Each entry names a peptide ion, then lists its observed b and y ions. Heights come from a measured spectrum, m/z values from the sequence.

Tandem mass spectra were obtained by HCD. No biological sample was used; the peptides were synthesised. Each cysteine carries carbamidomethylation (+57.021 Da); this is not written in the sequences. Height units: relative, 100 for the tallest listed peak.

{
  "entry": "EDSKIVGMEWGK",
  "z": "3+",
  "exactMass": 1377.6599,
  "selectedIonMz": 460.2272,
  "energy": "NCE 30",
  "data": [[147.1128,11,"y1"],[204.1343,35,"y2"],[325.6520,5,"y5²⁺"],[390.2136,56,"y3"],[403.6969,2,"y7²⁺"],[519.2562,48,"y4"],[524.2864,1,"y9²⁺"],[567.8024,2,"y10²⁺"],[573.2878,4,"b5"],[625.3159,3,"y11²⁺"],[650.2966,20,"y5"],[672.3563,3,"b6"],[707.3181,100,"y6"],[806.3865,15,"y7"],[919.4706,8,"y8"]]
}

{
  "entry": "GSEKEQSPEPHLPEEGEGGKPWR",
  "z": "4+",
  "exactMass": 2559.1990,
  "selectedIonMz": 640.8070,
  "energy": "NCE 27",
  "data": [[350.6981,38,"y6²⁺"],[458.2510,25,"y3"],[530.2671,100,"y14³⁺"],[572.7727,12,"y10²⁺"],[603.7729,25,"b11²⁺"],[621.2991,88,"y11²⁺"],[634.6429,25,"y17³⁺"],[660.3149,25,"b12²⁺"],[677.8411,25,"y12²⁺"],[794.8970,25,"y14²⁺"],[972.4269,38,"b9"]]
}

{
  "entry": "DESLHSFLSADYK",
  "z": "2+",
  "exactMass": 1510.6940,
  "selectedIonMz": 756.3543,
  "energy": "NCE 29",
  "data": [[147.1128,29,"y1"],[245.0768,21,"b2"],[310.1761,100,"y2"],[332.1089,30,"b3"],[425.2031,14,"y3"],[445.1929,3,"b4"],[496.2402,10,"y4"],[534.2615,43,"y9²⁺"],[582.2518,28,"b5"],[583.2722,24,"y5"],[590.8035,7,"y10²⁺"],[634.3195,20,"y11²⁺"],[669.2839,18,"b6"],[696.3563,15,"y6"],[698.8408,16,"y12²⁺"],[816.3522,13,"b7"],[843.4247,18,"y7"],[929.4363,16,"b8"],[930.4567,66,"y8"],[1016.4683,6,"b9"],[1067.5156,43,"y9"],[1087.5055,8,"b10"],[1180.5997,3,"y10"],[1202.5323,44,"b11"],[1267.6317,4,"y11"],[1365.5957,6,"b12"]]
}

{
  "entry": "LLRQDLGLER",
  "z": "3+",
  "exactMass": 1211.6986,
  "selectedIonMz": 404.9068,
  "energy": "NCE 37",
  "data": [[175.1190,59,"y1"],[209.1264,1,"y3²⁺"],[227.1754,5,"b2"],[304.1616,27,"y2"],[313.6847,4,"b5²⁺"],[383.2765,12,"b3"],[417.2456,15,"y3"],[474.2671,100,"y4"],[493.7725,16,"y8²⁺"],[511.3351,5,"b4"],[550.3146,30,"y9²⁺"],[587.3511,23,"y5"],[626.3621,67,"b5"],[702.3781,6,"y6"],[796.4676,6,"b7"],[830.4366,6,"y7"]]
}

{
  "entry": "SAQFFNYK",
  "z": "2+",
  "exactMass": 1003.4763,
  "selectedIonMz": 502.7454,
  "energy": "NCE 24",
  "data": [[147.1128,5,"y1"],[159.0764,57,"b2"],[286.1474,2,"y4²⁺"],[287.1350,23,"b3"],[310.1761,17,"y2"],[423.7109,37,"y6²⁺"],[424.2191,30,"y3"],[434.2034,6,"b4"],[459.2294,6,"y7²⁺"],[571.2875,44,"y4"],[581.2719,1,"b5"],[718.3559,100,"y5"],[846.4145,59,"y6"],[917.4516,3,"y7"]]
}

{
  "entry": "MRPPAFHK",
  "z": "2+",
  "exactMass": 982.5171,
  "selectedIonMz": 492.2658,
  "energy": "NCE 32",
  "data": [[147.1128,24,"y1"],[284.1717,21,"y2"],[288.1489,32,"b2"],[348.6950,5,"y6²⁺"],[419.2130,17,"b7²⁺"],[426.7456,1,"y7²⁺"],[431.2401,5,"y3"],[502.2773,1,"y4"],[553.2915,22,"b5"],[599.3300,4,"y5"],[696.3828,38,"y6"],[700.3599,100,"b6"],[837.4188,37,"b7"]]
}

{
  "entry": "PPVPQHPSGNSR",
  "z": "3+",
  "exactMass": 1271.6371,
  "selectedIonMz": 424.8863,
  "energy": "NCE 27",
  "data": [[195.1128,2,"b2"],[294.1812,7,"b3"],[309.1537,58,"y6²⁺"],[328.6794,10,"b6²⁺"],[377.6832,14,"y7²⁺"],[420.7218,1,"b8²⁺"],[433.2154,10,"y4"],[441.7125,1,"y8²⁺"],[490.2389,100,"y9²⁺"],[519.2925,23,"b5"],[520.2474,20,"y5"],[539.7731,12,"y10²⁺"],[588.2994,26,"y11²⁺"],[617.3002,62,"y6"],[656.3515,23,"b6"],[754.3591,10,"y7"],[882.4177,1,"y8"],[979.4704,10,"y9"]]
}

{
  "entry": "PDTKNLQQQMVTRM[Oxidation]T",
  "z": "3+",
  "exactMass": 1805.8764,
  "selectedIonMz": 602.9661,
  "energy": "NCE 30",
  "data": [[120.0655,6,"y1"],[212.1047,1,"y3²⁺"],[213.0870,38,"b2"],[267.1009,4,"y2"],[312.1627,4,"y5²⁺"],[314.1347,16,"b3"],[335.1819,4,"b6²⁺"],[377.6830,4,"y6²⁺"],[399.2112,20,"b7²⁺"],[423.2020,17,"y3"],[441.7122,4,"y7²⁺"],[442.2296,12,"b4"],[463.2405,40,"b8²⁺"],[505.7415,7,"y8²⁺"],[524.2497,77,"y4"],[527.2698,40,"b9²⁺"],[556.2725,10,"b5"],[592.7900,9,"b10²⁺"],[623.3181,99,"y5"],[669.3566,17,"b6"],[683.3343,6,"y11²⁺"],[747.3818,8,"y12²⁺"],[754.3586,100,"y6"],[770.8987,4,"b13²⁺"],[797.4152,27,"b7"],[797.9056,25,"y13²⁺"],[855.4191,36,"y14²⁺"],[882.4172,49,"y7"],[925.4738,14,"b8"],[1010.4758,22,"y8"],[1053.5323,4,"b9"],[1184.5729,2,"b10"],[1251.6184,3,"y10"],[1365.6614,3,"y11"]]
}

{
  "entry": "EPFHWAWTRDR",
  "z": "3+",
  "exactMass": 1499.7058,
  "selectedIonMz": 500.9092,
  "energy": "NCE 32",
  "data": [[175.1190,19,"y1"],[227.1026,2,"b2"],[274.1510,3,"y4²⁺"],[290.1459,2,"y2"],[367.1906,8,"y5²⁺"],[402.7092,34,"y6²⁺"],[495.7488,100,"y7²⁺"],[564.2783,38,"y8²⁺"],[637.8125,34,"y9²⁺"],[663.8044,4,"b10²⁺"],[686.3389,3,"y10²⁺"],[733.3740,2,"y5"],[768.3464,3,"b6"],[804.4111,2,"y6"]]
}

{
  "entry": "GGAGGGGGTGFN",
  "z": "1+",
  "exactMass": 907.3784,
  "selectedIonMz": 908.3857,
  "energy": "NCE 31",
  "data": [[133.0608,48,"y1"],[186.0873,7,"b3"],[243.1088,22,"b4"],[280.1292,100,"y2"],[300.1302,48,"b5"],[337.1506,59,"y3"],[357.1517,70,"b6"],[414.1732,59,"b7"],[438.1983,89,"y4"],[471.1946,70,"b8"],[495.2198,96,"y5"],[552.2413,78,"y6"],[572.2423,85,"b9"],[609.2627,74,"y7"],[629.2638,59,"b10"],[666.2842,56,"y8"],[723.3057,81,"y9"],[776.3322,89,"b11"],[794.3428,33,"y10"],[851.3642,7,"y11"]]
}

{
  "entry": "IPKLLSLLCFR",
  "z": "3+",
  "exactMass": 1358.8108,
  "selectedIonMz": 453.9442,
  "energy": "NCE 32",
  "data": [[175.1190,13,"y1"],[211.1441,3,"b2"],[241.6126,3,"y3²⁺"],[298.1547,7,"y4²⁺"],[322.1874,17,"y2"],[326.7232,1,"b6²⁺"],[339.2391,24,"b3"],[383.2653,9,"b7²⁺"],[452.3231,14,"b4"],[482.2180,100,"y3"],[565.4072,5,"b5"],[575.3443,12,"y9²⁺"],[595.3021,79,"y4"],[623.8707,19,"y10²⁺"],[652.4392,29,"b6"],[708.3862,19,"y5"],[765.5233,20,"b7"],[795.4182,40,"y6"],[908.5023,34,"y7"],[1021.5863,45,"y8"],[1149.6813,3,"y9"]]
}

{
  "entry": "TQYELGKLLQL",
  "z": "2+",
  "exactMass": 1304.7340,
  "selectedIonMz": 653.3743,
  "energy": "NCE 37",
  "data": [[132.1019,9,"y1"],[230.1135,100,"b2"],[260.1605,10,"y2"],[393.1768,15,"b3"],[522.2195,6,"b4"],[614.4236,6,"y5"],[635.3035,2,"b5"],[671.4450,17,"y6"],[784.5291,11,"y7"],[820.4199,3,"b7"],[913.5717,6,"y8"],[933.5040,12,"b8"],[1046.5880,3,"b9"],[1076.6350,10,"y9"]]
}

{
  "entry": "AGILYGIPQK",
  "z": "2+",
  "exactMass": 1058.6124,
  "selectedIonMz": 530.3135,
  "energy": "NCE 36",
  "data": [[129.0659,2,"b2"],[147.1128,3,"y1"],[242.1499,23,"b3"],[275.1714,5,"y2"],[355.2340,2,"b4"],[372.2242,100,"y3"],[485.3082,4,"y4"],[542.3297,14,"y5"],[705.3930,23,"y6"],[818.4771,10,"y7"]]
}